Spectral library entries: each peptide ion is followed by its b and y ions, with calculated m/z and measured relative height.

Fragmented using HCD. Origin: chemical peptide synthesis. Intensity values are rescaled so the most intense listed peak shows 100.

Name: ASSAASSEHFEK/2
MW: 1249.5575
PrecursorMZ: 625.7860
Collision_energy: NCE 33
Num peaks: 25
147.11 15 y1
159.08 42 b2
246.11 15 b3
276.16 9 y2
317.15 20 b4
388.18 7 b5
388.68 1 y6²⁺
423.22 19 y3
432.20 11 y7²⁺
467.72 22 y8²⁺
475.21 2 b6
503.24 21 y9²⁺
546.75 36 y10²⁺
560.28 27 y4
590.27 18 y11²⁺
689.33 12 y5
776.36 32 y6
828.35 6 b9
863.39 100 y7
934.43 89 y8
975.42 4 b10
1005.46 33 y9
1092.50 33 y10
1104.46 6 b11
1179.53 3 y11

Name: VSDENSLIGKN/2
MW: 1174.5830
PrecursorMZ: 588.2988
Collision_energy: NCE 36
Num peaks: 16
133.06 16 y1
187.11 30 b2
261.16 29 y2
302.13 11 b3
318.18 100 y3
431.18 4 b4
431.26 51 y4
544.35 15 y5
545.22 2 b5
631.38 18 y6
632.25 4 b6
745.42 15 y7
858.42 1 b8
874.46 9 y8
989.49 16 y9
1076.52 29 y10

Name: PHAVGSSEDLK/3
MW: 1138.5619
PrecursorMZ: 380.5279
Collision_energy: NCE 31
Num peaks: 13
147.11 51 y1
235.12 100 b2
260.20 82 y2
296.15 7 y5²⁺
306.16 41 b3
375.22 37 y3
405.22 21 b4
462.25 45 b5
504.27 53 y4
549.28 13 b6
591.30 68 y5
678.33 21 y6
735.35 24 y7

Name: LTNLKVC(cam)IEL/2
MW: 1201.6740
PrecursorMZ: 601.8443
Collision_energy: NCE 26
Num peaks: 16
132.10 59 y1
215.14 78 b2
261.14 24 y2
329.18 33 b3
415.23 34 b7²⁺
442.27 11 b4
536.30 30 b9²⁺
570.36 12 b5
669.43 16 b6
761.42 58 y6
829.46 53 b7
874.51 30 y7
942.54 94 b8
988.55 100 y8
1071.59 76 b9
1089.60 19 y9

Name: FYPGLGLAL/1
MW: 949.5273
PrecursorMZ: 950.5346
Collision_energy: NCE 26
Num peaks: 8
311.14 2 b2
465.21 1 b4
578.30 5 b5
635.32 5 b6
640.40 100 y7
748.40 15 b7
803.47 2 y8
819.44 11 b8

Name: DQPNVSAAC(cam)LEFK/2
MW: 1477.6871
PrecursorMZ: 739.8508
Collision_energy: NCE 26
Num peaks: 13
147.11 5 y1
244.09 17 b2
294.18 3 y2
554.26 4 b5
618.31 100 y11²⁺
696.34 4 y5
767.38 6 y6
838.41 6 y7
925.44 35 y8
1024.51 9 y9
1056.48 3 b10
1138.56 6 y10
1235.61 30 y11

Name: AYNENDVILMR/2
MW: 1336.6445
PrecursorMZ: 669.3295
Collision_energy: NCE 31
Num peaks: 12
175.12 31 y1
235.11 33 b2
306.16 24 y2
349.15 15 b3
419.24 62 y3
478.19 7 b4
532.33 59 y4
631.40 49 y5
746.42 40 y6
860.47 85 y7
989.51 58 y8
1103.55 100 y9

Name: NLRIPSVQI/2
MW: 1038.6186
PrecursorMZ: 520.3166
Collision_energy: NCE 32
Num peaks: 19
132.10 15 y1
228.13 12 b2
249.16 1 b4²⁺
260.16 17 y2
297.69 4 b5²⁺
341.21 7 b6²⁺
359.23 2 y3
384.24 21 b3
390.74 4 b7²⁺
446.26 2 y4
454.77 4 b8²⁺
497.32 23 b4
543.31 4 y5
594.37 2 b5
656.40 2 y6
681.40 87 b6
780.47 100 b7
812.50 9 y7
908.53 31 b8

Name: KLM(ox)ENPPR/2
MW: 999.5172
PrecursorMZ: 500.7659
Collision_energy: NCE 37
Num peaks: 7
175.12 100 y1
369.22 56 y3
483.27 34 y4
612.31 34 y5
729.36 15 b6
759.35 24 y6
872.43 22 y7